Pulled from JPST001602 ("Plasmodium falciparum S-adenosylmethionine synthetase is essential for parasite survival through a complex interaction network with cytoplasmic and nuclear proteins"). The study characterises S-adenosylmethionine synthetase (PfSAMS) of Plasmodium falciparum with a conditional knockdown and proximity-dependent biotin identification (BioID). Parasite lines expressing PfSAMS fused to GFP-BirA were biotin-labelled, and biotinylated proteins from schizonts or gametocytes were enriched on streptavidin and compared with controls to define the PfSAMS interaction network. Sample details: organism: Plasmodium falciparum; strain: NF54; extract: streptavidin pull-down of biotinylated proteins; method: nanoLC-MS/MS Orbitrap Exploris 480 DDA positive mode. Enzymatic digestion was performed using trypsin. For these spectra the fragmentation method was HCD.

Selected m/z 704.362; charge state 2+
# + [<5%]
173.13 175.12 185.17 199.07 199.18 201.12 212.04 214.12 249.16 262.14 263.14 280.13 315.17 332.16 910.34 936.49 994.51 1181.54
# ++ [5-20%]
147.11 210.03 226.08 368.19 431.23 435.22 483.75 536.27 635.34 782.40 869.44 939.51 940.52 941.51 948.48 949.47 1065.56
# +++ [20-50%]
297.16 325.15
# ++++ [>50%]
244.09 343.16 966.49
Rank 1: ENVVPSFVTSNSK
How sure: high
Modified residues: none
Elemental formula: C61H98N16O22
Explained intensity: 74%
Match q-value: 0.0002
Residues whose order the peaks leave open: E1-N2, S10-S12
Ion assignments: 147.11 -> y1+, 173.13 -> int VT-CO, 201.12 -> int VT, 214.12 -> int NV, 226.08 -> b2-H2O+, 244.09 -> b2+, 315.17 -> a3+, 325.15 -> b3-H2O+, 332.16 -> int PSF, 343.16 -> b3+, 431.23 -> int VPSF, 435.22 -> y4+, 483.75 -> y9++, 536.27 -> y5+, 635.34 -> y6+, 782.40 -> y7+, 869.44 -> y8+, 948.48 -> y9-H2O+, 949.47 -> y9-NH3+, 966.49 -> y9+, 1065.56 -> y10+